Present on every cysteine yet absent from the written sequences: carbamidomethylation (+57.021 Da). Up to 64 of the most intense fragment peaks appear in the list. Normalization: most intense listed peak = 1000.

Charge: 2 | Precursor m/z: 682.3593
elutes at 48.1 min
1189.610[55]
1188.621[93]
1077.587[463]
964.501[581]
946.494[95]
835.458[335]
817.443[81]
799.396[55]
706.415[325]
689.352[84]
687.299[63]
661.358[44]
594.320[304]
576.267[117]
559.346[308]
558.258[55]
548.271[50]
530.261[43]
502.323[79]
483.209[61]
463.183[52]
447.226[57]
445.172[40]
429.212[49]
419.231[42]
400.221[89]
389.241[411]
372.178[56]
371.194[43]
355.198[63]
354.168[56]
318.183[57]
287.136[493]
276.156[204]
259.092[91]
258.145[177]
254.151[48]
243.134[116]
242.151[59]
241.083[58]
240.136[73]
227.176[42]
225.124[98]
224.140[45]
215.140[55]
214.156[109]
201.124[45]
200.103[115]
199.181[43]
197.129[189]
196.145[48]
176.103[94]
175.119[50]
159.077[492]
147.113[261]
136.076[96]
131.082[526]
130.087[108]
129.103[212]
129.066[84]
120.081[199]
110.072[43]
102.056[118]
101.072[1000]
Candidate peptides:
- SAQLEEFGILEK (confidence 0.99)
Formula: C61H98N14O21
Explained intensity: 83%
Cleavages seen: 10 of 11
Protein's organism: Gibberella zeae
Assigned peaks: 101.072: Imm-Q | 964.501: y8 | 131.082: a2 | 287.136: b3 | 159.077: b2 | 1077.587: y9 | 389.241: y3 | 835.458: y7 | 706.415: y6 | 559.346: y5 | 594.320: y10-H2O++ | 147.113: y1 | 129.103: y1-H2O | 276.156: y2 | 120.081: Imm-F | 258.145: y2-H2O | 102.056: Imm-E | 243.134: internal-LE | 200.103: internal-AQ | 214.156: internal-QL-CO | 130.087: y1-NH3 | 225.124: internal-LE-H2O | 946.494: y8-H2O | 1188.621: y10-NH3 | 259.092: internal-EE | 400.221: b4 | 817.443: y7-H2O | 502.323: y4 | 242.151: internal-QL | 241.083: internal-EE-H2O | 318.183: internal-FGI | 447.226: internal-EFGI | 354.168: internal-LEE-H2O | 372.178: internal-LEE | 215.140: internal-LE-CO | 463.183: internal-EEFG | 199.181: internal-IL-CO | 371.194: internal-QLE | 227.176: internal-IL

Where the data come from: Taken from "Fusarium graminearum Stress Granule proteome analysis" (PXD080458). Material from Fusarium graminearum was analysed. Sample conditions: extract: stress granule-enriched fraction. The sample was digested using trypsin. The spectra were recorded on Q Exactive.